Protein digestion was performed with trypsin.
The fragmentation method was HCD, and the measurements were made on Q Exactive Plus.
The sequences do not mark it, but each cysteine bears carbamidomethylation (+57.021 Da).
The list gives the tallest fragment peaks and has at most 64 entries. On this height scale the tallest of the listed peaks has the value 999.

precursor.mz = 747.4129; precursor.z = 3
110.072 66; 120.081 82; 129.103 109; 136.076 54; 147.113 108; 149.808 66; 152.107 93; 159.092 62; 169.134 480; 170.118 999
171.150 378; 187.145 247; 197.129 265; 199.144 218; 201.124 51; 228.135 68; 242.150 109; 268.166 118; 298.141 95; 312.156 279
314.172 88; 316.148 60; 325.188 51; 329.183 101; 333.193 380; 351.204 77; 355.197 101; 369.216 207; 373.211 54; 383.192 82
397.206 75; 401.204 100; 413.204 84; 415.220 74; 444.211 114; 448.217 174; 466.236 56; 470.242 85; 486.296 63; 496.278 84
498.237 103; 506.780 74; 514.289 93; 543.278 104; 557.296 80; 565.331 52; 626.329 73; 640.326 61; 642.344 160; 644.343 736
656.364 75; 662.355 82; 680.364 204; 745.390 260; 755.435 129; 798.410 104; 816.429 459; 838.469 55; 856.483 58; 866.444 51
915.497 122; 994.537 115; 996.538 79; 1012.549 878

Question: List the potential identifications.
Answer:
1) VVDSLQLTGTK[hydroxyisobutyryl]PVATPVDWK [probable, 90%]

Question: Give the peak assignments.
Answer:
| m/z | ion |
|---|---|
| 129.10 | y1-H2O |
| 147.11 | y1 |
| 159.09 | imm W |
| 169.13 | PV-CO internal |
| 171.15 | a2 |
| 197.13 | PV internal |
| 199.14 | b2 |
| 201.12 | SL internal |
| 242.15 | LQ internal |
| 268.17 | PVA internal |
| 312.16 | PVD internal |
| 314.17 | b3 |
| 329.18 | SLQ internal |
| 333.19 | y2 |
| 369.22 | PVAT internal |
| 373.21 | a4 |
| 383.19 | b4-H2O |
| 401.20 | b4 |
| 413.20 | TPVD internal |
| 415.22 | VDSL internal |
| 444.21 | DSLQ internal |
| 448.22 | y3 |
| 486.30 | a5 |
| 496.28 | b5-H2O |
| 498.24 | PVDW internal |
| 506.78 | y9^2 |
| 514.29 | b5 |
| 626.33 | y5-H2O |
| 642.34 | b6 |
| 644.34 | y5 |
| 745.39 | y6 |
| 755.44 | b7 |
| 798.41 | y7-H2O |
| 816.43 | y7 |
| 838.47 | b8-H2O |
| 856.48 | b8 |
| 915.50 | y8 |
| 994.54 | y9-H2O |
| 996.54 | b10-H2O |
| 1012.55 | y9 |

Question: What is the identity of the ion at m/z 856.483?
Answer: You are looking at b8 at m/z 856.483, which corresponds to the first 8 residues (VVDSLQLT), charge 1+.